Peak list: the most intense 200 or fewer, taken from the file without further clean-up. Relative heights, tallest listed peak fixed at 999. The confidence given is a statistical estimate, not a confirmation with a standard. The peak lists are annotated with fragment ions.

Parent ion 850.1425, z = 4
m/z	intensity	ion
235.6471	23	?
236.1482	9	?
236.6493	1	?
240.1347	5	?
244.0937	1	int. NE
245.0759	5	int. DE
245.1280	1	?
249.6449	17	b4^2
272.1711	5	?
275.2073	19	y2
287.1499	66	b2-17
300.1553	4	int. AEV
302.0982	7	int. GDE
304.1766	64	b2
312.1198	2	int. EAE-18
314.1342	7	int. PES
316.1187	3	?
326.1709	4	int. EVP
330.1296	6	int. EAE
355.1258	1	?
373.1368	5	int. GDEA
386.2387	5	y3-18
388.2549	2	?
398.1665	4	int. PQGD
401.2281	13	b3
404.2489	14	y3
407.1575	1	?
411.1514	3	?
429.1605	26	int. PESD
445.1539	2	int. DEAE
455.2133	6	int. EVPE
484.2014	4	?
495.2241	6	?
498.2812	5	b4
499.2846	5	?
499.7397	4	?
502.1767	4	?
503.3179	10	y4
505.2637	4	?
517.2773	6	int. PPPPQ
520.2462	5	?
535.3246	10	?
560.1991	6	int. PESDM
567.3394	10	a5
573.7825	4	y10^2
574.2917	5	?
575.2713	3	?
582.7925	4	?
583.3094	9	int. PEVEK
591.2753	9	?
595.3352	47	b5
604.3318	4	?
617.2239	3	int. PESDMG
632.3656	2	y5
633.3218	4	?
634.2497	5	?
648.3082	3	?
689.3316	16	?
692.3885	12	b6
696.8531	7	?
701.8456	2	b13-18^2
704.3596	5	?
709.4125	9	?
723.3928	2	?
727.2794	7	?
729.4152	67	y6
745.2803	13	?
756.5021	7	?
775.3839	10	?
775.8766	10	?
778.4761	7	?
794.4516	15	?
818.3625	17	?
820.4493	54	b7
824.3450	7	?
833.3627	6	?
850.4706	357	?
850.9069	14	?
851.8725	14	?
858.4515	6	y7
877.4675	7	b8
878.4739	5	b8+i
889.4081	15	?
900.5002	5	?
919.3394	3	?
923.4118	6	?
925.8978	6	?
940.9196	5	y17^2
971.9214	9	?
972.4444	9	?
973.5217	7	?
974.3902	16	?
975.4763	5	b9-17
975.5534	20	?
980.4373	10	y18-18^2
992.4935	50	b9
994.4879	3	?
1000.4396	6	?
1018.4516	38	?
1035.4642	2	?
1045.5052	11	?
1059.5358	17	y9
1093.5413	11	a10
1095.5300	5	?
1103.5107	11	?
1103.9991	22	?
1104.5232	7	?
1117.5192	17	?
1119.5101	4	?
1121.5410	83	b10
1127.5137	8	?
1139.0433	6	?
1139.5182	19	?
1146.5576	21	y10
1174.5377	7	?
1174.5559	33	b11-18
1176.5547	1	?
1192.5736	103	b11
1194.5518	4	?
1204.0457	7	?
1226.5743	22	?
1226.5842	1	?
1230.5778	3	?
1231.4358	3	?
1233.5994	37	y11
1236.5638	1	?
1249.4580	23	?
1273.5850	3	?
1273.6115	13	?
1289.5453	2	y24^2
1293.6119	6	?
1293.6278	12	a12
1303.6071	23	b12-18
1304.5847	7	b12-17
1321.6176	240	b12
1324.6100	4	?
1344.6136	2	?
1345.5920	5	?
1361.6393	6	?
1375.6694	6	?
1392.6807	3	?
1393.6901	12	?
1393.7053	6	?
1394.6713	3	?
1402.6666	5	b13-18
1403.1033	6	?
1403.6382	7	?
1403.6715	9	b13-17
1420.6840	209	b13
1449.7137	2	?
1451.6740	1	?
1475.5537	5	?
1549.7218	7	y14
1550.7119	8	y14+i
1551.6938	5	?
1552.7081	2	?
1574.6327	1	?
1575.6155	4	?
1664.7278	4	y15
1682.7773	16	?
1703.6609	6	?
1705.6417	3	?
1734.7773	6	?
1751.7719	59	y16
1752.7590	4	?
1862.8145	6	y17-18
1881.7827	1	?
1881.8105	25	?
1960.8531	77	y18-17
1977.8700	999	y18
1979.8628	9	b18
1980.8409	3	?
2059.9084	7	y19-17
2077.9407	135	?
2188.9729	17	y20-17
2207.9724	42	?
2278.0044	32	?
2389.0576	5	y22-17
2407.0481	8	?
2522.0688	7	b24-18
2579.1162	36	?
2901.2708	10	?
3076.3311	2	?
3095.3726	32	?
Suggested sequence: FRPPPPQGDEAEVPESDMGQSSSNEPEVEKK
How sure: almost certain
Mods: none
Formula: C143H221N39O55S
Calculated mass: 3396.5416 Da
Precursor mass error: -0.2 ppm
Share of listed intensity explained: 64%
Taxon: Arabidopsis thaliana

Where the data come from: Source organism: Arabidopsis thaliana. Sample details: strain: Col-0; material: root; treatment: biotin 150 µM, 1 h; extract: streptavidin pull-down of biotinylated proteins. Proteins were subjected to digestion with trypsin. Spectra were acquired on Q Exactive HF. Where isotope peaks gave a fragment's charge, it was converted to its singly charged m/z.